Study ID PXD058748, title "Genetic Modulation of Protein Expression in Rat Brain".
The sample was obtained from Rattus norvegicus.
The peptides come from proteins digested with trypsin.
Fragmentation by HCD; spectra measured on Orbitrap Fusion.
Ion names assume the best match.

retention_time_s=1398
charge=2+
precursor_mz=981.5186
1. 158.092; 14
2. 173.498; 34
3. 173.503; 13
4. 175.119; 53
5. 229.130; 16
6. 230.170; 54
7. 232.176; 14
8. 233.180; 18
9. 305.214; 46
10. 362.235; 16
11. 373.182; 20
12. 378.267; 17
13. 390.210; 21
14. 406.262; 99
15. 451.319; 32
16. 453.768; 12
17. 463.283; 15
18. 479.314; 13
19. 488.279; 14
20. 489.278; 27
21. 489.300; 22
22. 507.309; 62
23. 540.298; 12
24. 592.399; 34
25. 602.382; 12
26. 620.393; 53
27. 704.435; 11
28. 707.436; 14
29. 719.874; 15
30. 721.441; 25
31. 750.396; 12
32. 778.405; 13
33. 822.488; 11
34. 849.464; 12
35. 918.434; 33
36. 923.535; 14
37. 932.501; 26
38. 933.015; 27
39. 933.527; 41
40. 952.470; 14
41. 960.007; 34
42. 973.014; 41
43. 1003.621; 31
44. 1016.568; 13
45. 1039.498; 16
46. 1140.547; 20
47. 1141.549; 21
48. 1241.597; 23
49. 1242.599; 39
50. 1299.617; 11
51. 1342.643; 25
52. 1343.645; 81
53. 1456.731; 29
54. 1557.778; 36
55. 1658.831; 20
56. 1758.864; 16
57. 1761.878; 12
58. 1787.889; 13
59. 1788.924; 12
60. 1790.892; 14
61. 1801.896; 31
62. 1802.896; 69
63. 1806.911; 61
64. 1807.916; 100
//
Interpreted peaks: 406.262 -> b(1), 507.309 -> b(2), 620.393 -> b(3), 175.119 -> y(1), 305.214 -> intact tag, 973.014 -> prec-NH3^2, 592.399 -> a(3), 489.278 -> y(5), 721.441 -> b(4), 1342.643 -> y(14), 1241.597 -> y(13), 489.300 -> b(2)-H2O, 1141.549 -> y(12) M+1, 390.210 -> y(4), 1140.547 -> y(12), 373.182 -> y(4)-NH3, 378.267 -> a(1), 229.130 -> y(2)-NH3, 1039.498 -> y(11), 923.535 -> b(6), 952.470 -> y(10), 158.092 -> y(1)-NH3, 778.405 -> y(8), 479.314 -> a(2), 602.382 -> b(3)-H2O, 822.488 -> b(5)
Best candidate: [TMTpro]-TTITTTSSSSTTVGSAR (firm)
Mods: a TMTpro tag on the N-terminus; Calculated monoisotopic mass: 1961.0238 Da; Precursor mass error: -0.6 ppm; Intensity explained: 41%; Bonds covered: 11 of 16; Source protein: Myeloid-associated differentiation marker (Myadm, Q6VBQ5); Position in protein: 8-24; Protein's organism: Rattus norvegicus; Measured neutral mass: 1961.023 Da